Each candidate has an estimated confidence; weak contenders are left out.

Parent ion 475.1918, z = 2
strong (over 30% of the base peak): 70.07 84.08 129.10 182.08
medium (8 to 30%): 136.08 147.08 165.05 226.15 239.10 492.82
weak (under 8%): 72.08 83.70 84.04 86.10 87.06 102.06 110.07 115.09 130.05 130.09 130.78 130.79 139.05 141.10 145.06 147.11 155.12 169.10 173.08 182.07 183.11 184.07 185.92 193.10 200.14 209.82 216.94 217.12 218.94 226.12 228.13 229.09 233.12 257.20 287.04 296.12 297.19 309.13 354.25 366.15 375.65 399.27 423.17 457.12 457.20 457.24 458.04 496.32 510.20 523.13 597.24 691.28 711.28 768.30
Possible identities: {"GGGHGGSSGGGY": "very high, 99%"}
Mods: none
Formula: C37H52N14O16
Share of listed intensity explained: 22%
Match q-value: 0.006
Protein's organism: Homo sapiens
Neutral mass: 948.369 Da
What each peak is: 87.06 = a2; 110.07 = immonium H; 136.08 = immonium Y; 182.08 = y1; 239.10 = y2; 296.12 = y3; 309.13 = b4; 366.15 = b5; 375.65 = b11-H2O++; 423.17 = b6; 510.20 = b7; 597.24 = b8; 711.28 = b10; 768.30 = b11

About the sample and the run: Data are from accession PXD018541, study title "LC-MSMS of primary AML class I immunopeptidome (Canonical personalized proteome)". The analysed material came from Homo sapiens. Recorded for this sample: material: leukemic blasts; clinical group: acute myeloid leukemia; extract: MHC class I peptides. No protease step here; the peptides were measured undigested. The mass spectrometer used for acquisition was Q Exactive HF.